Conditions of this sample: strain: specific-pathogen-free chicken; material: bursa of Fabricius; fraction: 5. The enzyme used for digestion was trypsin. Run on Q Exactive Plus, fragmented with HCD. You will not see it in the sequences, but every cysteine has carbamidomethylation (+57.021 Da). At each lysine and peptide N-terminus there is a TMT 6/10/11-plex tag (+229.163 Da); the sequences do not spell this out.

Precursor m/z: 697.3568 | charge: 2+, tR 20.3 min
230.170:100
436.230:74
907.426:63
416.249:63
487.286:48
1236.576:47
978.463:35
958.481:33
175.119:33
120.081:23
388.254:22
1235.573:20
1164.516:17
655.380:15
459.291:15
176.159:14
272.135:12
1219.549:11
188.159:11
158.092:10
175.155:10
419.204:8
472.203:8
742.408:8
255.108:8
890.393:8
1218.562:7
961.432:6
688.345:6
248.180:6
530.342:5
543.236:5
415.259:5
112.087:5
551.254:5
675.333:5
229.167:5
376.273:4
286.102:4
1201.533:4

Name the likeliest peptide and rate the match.
WAPASTDFNR [99%]

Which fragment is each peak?
  112.087 immonium R-NH3
  120.081 immonium F
  158.092 y1-NH3
  175.119 y1
  230.170 whole tag
  272.135 y2-NH3
  388.254 a1
  416.249 b1
  419.204 y3-NH3
  436.230 y3
  459.291 a2
  472.203 PASTD internal
  487.286 b2
  551.254 y4
  655.380 b4
  688.345 precursor-H2O 2+
  742.408 b5
  890.393 y8-NH3
  907.426 y8
  958.481 b7
  961.432 y9-NH3
  978.463 y9

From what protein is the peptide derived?
Ubiquitin-conjugating enzyme E2 J1 (UBE2J1, A0A8V0XGC1), residues 270 to 279 (not unique: other genes encoding it, 1).

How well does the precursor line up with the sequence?
The mass error is +0.1 ppm, as the calculated m/z is 697.3567.